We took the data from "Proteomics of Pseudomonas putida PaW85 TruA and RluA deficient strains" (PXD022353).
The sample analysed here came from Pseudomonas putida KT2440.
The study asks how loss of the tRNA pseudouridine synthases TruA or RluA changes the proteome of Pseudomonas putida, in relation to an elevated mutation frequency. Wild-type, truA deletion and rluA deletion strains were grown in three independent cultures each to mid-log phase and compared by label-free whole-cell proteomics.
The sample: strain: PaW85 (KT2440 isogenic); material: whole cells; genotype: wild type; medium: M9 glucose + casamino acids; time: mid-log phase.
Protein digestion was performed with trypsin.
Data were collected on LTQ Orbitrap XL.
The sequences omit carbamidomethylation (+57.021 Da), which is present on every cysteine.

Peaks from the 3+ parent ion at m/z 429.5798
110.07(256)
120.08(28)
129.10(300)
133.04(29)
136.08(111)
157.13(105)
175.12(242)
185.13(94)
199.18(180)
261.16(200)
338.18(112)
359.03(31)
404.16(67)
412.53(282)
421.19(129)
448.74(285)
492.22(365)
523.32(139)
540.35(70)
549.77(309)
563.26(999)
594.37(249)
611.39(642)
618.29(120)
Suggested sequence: KLLANAIAACNK
Confidence: confident
Mods: only the fixed ones; Molecular formula: C55H99N17O16S; Mass error: -0.1 ppm; Cleavages seen: 6 of 11; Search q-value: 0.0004; Source protein: Phosphoenolpyruvate synthase (ppsA, Q88L53); Location: 729-740; Protein's organism: Pseudomonas putida; Precursor neutral mass: 1285.718 Da; Residues the ladder does not order: K1-N5, N11-K12
Explained peaks: 129.10 = y1-H2O+ | 133.04 = imm. C(cam) | 157.13 = internal-LA-CO | 185.13 = internal-LA | 261.16 = y2+ | 404.16 = y3-NH3+ | 421.19 = y3+ | 492.22 = y4+ | 523.32 = b5-NH3+ | 540.35 = b5+ | 563.26 = y5+ | 594.37 = b6-NH3+ | 611.39 = b6+